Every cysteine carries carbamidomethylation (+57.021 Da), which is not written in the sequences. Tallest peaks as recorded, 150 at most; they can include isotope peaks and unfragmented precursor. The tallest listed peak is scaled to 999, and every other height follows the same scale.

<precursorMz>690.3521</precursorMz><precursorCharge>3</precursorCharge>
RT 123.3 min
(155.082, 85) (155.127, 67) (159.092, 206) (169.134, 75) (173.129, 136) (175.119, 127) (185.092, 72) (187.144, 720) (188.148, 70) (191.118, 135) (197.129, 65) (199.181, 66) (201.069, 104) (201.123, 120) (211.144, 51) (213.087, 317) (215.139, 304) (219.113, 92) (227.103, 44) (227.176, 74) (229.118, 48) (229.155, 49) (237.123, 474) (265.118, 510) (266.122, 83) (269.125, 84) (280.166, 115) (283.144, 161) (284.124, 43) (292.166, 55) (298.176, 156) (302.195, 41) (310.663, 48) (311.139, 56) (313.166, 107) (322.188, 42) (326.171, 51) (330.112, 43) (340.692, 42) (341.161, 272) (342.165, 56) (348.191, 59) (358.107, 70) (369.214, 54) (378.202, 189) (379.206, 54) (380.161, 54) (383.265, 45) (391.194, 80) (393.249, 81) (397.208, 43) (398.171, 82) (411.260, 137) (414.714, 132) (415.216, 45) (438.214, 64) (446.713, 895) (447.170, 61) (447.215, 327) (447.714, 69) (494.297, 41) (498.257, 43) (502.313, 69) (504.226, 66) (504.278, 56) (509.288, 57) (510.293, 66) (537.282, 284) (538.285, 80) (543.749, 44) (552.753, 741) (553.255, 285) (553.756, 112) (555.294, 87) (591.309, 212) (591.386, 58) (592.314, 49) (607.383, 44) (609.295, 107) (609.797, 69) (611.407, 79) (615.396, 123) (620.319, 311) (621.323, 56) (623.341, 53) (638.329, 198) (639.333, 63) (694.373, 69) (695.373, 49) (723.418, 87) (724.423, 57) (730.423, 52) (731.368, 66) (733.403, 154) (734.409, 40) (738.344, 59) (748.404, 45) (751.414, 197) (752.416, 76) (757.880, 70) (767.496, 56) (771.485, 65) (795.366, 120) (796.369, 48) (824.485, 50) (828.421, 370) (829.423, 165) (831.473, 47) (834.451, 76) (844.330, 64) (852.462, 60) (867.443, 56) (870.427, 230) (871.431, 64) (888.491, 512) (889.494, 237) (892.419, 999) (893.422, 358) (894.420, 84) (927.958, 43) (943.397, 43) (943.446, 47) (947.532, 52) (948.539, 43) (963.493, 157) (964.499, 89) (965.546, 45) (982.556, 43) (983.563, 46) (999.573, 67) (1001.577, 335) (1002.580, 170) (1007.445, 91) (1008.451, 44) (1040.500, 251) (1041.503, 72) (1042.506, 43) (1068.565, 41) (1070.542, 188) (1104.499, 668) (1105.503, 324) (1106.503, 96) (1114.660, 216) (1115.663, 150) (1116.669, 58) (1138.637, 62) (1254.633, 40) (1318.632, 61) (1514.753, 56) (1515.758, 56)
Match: TLPGWPVTLPDPGM[Oxidation]SLTDR
How sure: secure, 99%
Modifications: oxidation on M14
Chemical formula: C92H145N23O29S
Calculated mass: 2068.0299 Da
Precursor error: +2.2 ppm
Neutral mass: 2068.034 Da
Residues the ladder does not order: T1-L2, P3-G4, P6-V7, T17-D18
Peaks accounted for:
mz,ion
175.119,y(1)+
391.194,y(3)+
504.278,y(4)+
591.309,y(5)+
738.344,y(6)+
795.366,y(7)+
892.419,y(8)+
446.713,y(8)++
1007.445,y(9)+
504.226,y(9)++
1104.499,y(10)+
552.753,y(10)++
609.295,y(11)++
1318.632,y(12)+
1514.753,y(14)+
757.880,y(14)++
927.958,y(17)++
215.139,b(2)+
369.214,b(4)+
555.294,b(5)+
751.414,b(7)+
852.462,b(8)+
965.546,b(9)+
731.368,y(7)-CH4SO+
828.421,y(8)-CH4SO+
414.714,y(8)-CH4SO++
943.446,y(9)-CH4SO+
1040.500,y(10)-CH4SO+
543.749,y(10)-H2O++
1254.633,y(12)-CH4SO+
870.427,y(16)-H2O++
197.129,b(2)-H2O+
537.282,b(5)-H2O+
733.403,b(7)-H2O+
834.451,b(8)-H2O+
947.532,b(9)-H2O+
187.144,a(2)+
723.418,a(7)+
155.082,int(PG)
173.129,int(VT-CO)
185.092,int(PD-CO)
201.123,int(VT)
211.144,int(LP)
213.087,int(PD)
280.166,int(PVT-H2O)
298.176,int(PVT)
326.171,int(LPD)
341.161,int(PGW)
411.260,int(PVTL)
438.214,int(PGWP)
623.341,int(PVTLPD)
638.329,int(PGWPVT)
159.092,imm W
188.148,a(2)+ isotope
342.165,int(PGW) isotope
415.216,y(8)-CH4SO++ isotope
447.215,y(8)++ isotope
447.714,y(8)++ 2nd isotope
538.285,b(5)-H2O+ isotope
553.255,y(10)++ isotope
553.756,y(10)++ 2nd isotope
592.314,y(5)+ isotope
609.797,y(11)++ isotope
639.333,int(PGWPVT) isotope
724.423,a(7)+ isotope
734.409,b(7)-H2O+ isotope
752.416,b(7)+ isotope
796.369,y(7)+ isotope
829.423,y(8)-CH4SO+ isotope
893.422,y(8)+ isotope
894.420,y(8)+ 2nd isotope
948.539,b(9)-H2O+ isotope
1008.451,y(9)+ isotope
1041.503,y(10)-CH4SO+ isotope
1042.506,y(10)-CH4SO+ 2nd isotope
1105.503,y(10)+ isotope
1106.503,y(10)+ 2nd isotope
1515.758,y(14)+ isotope

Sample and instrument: In terms of species, the sample is from Homo sapiens. Recorded for this sample: strain: A549; material: cells; treatment: TNF-alpha; extract: diGly ubiquitin remnant enrichment, SCX fractionation; method: SILAC labelling; fraction: 1. For digestion, trypsin was used. Ions fragmented via HCD.